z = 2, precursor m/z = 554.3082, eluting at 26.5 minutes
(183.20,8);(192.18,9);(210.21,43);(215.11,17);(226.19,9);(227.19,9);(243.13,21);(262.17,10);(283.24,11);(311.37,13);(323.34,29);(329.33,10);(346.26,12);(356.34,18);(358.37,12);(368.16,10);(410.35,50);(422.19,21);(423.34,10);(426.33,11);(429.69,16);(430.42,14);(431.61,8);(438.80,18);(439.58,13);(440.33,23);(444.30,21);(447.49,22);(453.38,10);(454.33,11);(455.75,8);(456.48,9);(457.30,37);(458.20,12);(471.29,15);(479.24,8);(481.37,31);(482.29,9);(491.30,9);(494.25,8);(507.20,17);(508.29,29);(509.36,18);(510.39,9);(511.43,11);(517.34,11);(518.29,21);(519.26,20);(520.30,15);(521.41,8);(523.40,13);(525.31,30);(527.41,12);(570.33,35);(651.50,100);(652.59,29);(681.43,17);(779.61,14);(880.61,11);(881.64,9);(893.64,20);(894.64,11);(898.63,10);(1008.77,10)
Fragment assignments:
- y7, 651.50
- y4, 410.35
- y2, 210.21
- b4, 457.30
- b5, 570.33
- y5, 481.37
- y3, 323.34
- y7 iso1, 652.59
- b4-17, 440.33
- y9^2, 447.49
- y9, 893.64
- b2, 215.11
- b7-17, 681.43
- y8, 779.61
- b4 iso1, 458.20
- y9 iso1, 894.64
- b9-18, 880.61
- b3, 329.33
- b9, 898.63
- y5 iso1, 482.29
- y2-18, 192.18
Likeliest peptide: VDNQIGASIGK(+6.02) [99%]
Mods: a heavy SILAC label on K11
Elemental formula: C40[13C]6H80N14O17
Theoretical neutral mass: 1106.6027 Da
Backbone bonds with an ion: 8 of 10
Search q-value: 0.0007
Protein: V-type proton ATPase subunit C (VMA5, P31412)
Residues: 71-81
Organism: Saccharomyces cerevisiae
Order not shown by the fragments: V1-D2, G10-K11

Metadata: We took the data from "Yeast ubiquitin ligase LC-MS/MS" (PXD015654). Sample source (organism): Saccharomyces cerevisiae. Sample conditions: material: cells; medium: synthetic complete medium (SILAC light/heavy); time: early logarithmic phase. Proteolysis: trypsin. Which instrument and fragmentation? LTQ Orbitrap Velos and CID. The fragment scans are low resolution (about ±0.5 m/z).